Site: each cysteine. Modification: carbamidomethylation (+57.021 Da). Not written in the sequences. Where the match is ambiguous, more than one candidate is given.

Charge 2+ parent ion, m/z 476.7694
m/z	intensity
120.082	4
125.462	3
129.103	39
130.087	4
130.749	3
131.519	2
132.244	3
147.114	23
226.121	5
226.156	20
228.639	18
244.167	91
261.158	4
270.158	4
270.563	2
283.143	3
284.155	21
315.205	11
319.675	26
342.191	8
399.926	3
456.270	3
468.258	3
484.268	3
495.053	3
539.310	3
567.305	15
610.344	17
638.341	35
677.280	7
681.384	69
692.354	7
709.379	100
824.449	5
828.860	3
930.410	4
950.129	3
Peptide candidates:
1) RANPQAAPK - almost certain, 99%
Chemical formula: C40H69N15O12 | Calculated mass: 951.5250 Da | Explained intensity: 87% | Cleavages seen: 5 of 8 | Residues the ladder does not order: R1-N3, P4-Q5
Annotation: 129.10 y1-H2O | 130.09 y1-NH3 | 147.11 y1 | 226.12 internal-PQ | 226.16 y2-H2O | 244.17 y2 | 283.14 internal-ANP | 284.16 b5^2 | 315.21 y3 | 319.68 b6^2 | 342.19 b3 | 468.26 parent-NH3^2 | 539.31 a5 | 567.31 b5 | 610.34 a6 | 638.34 b6 | 681.38 a7 | 692.35 b7-NH3 | 709.38 b7

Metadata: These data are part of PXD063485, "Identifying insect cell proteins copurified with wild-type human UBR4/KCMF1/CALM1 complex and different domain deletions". Origin (species): Trichoplusia ni. Conditions of this sample: strain: High Five cells; material: purified recombinant human UBR4/KCMF1/CALM1 complex with copurified insect proteins; extract: HisTrap affinity and size-exclusion purification. The protease used was trypsin. Fragmentation by HCD; spectra measured on Orbitrap Exploris 480.